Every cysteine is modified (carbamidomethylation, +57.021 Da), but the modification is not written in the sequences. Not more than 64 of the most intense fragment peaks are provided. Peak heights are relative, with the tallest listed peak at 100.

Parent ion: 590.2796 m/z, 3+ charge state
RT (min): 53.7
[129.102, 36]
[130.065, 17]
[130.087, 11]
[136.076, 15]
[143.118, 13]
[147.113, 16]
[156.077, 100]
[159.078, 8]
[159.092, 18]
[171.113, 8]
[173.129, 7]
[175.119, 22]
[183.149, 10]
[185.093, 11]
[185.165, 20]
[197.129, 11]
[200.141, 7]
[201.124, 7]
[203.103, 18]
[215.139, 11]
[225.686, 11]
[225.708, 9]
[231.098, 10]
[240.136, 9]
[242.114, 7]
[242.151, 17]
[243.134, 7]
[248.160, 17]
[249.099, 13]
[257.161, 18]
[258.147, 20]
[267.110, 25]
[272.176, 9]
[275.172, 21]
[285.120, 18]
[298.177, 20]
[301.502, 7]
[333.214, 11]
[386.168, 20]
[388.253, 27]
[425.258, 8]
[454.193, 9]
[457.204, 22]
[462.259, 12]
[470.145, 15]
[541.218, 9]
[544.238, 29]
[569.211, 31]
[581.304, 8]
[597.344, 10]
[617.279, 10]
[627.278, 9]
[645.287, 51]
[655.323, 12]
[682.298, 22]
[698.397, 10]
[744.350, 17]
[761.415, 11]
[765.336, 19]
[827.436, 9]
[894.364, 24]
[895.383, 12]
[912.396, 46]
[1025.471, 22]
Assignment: DCHGVLTELVTSATEH
Conf.: very high
Modified residues: only the fixed ones | Chemical formula: C73H117N21O28S | Calculated monoisotopic mass: 1767.8098 Da | Matched intensity: 49% | Cleavages seen: 11 of 15 | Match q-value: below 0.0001 | From protein: Methylmalonyl-CoA epimerase (mce, A0ABY6IBQ7) | Position in protein: 127-142 | Taxon: Streptomyces peucetius | Neutral mass: 1767.817 Da
Assignments:
y1: 156.077
y6: 645.287
b8: 912.396
b5: 569.211
y5: 544.238
y2-H2O: 267.110
b6: 682.298
b9: 1025.471
y4: 457.204
y3: 386.168
b7-H2O: 765.336
y2: 285.120
TE-CO internal: 203.103
y7: 744.350
b4: 470.145
LT internal: 215.139
LT-H2O internal: 197.129
TE internal: 231.098
y6-H2O: 627.278
a5: 541.218
SA internal: 159.078
VT internal: 201.124
EL internal: 243.134
VT-CO internal: 173.129

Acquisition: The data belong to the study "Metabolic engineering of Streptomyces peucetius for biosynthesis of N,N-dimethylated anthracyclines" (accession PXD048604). Organism of origin: Streptomyces peucetius subsp. caesius. Enzyme: trypsin. Setup: Q Exactive HF, HCD.